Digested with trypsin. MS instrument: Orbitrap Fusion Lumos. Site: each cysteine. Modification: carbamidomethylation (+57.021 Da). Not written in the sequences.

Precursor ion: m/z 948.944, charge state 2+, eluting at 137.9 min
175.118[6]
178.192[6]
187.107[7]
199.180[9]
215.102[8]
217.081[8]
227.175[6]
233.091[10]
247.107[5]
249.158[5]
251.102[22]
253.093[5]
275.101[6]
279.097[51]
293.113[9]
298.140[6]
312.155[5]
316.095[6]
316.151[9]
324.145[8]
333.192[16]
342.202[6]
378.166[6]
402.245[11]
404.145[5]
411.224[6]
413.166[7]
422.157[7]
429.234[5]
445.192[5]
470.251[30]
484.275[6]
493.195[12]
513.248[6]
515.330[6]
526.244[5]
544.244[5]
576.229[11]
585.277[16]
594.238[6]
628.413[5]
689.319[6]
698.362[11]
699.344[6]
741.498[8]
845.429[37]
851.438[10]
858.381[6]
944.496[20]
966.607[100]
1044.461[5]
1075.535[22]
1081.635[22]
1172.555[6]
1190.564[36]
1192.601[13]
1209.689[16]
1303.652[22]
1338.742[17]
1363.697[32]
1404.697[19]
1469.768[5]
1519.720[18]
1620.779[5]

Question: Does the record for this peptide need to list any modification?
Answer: No modification to report.

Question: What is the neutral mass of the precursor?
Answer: Result 1895.873 Da; calc: (m/z − 1.00728) × 2.

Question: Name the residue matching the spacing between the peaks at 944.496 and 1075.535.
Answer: It works out to 131.039, which fits methionine (M) (residue mass 131.040).

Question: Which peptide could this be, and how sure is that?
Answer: {"YDVDTLDMVFLDHWK": "99%"}

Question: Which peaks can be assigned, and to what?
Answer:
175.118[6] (?)
178.192[6] (?)
187.107[7] (DV-CO internal)
199.180[9] (?)
215.102[8] (DV internal)
217.081[8] (DT internal)
227.175[6] (?)
233.091[10] (?)
247.107[5] (?)
249.158[5] (?)
251.102[22] (a2)
253.093[5] (DH internal)
275.101[6] (?)
279.097[51] (b2)
293.113[9] (?)
298.140[6] (VDT-H2O internal)
312.155[5] (?)
316.095[6] (?)
316.151[9] (VDT internal)
324.145[8] (HW internal)
333.192[16] (y2)
342.202[6] (?)
378.166[6] (b3)
402.245[11] (?)
404.145[5] (?)
411.224[6] (?)
413.166[7] (?)
422.157[7] (?)
429.234[5] (VDTL internal)
445.192[5] (DTLD internal)
470.251[30] (y3)
484.275[6] (?)
493.195[12] (b4)
513.248[6] (FLDH internal)
515.330[6] (?)
526.244[5] (?)
544.244[5] (?)
576.229[11] (b5-H2O)
585.277[16] (y4)
594.238[6] (b5)
628.413[5] (?)
689.319[6] (b6-H2O)
698.362[11] (y5)
699.344[6] (?)
741.498[8] (?)
845.429[37] (y6)
851.438[10] (?)
858.381[6] (?)
944.496[20] (y7)
966.607[100] (?)
1044.461[5] (?)
1075.535[22] (y8)
1081.635[22] (?)
1172.555[6] (y9-H2O)
1190.564[36] (y9)
1192.601[13] (?)
1209.689[16] (?)
1303.652[22] (y10)
1338.742[17] (?)
1363.697[32] (?)
1404.697[19] (y11)
1469.768[5] (?)
1519.720[18] (y12)
1620.779[5] (?)

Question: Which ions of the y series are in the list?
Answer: y2, y3, y4, y5, y6, y7, y8, y9, y10, y11 and y12.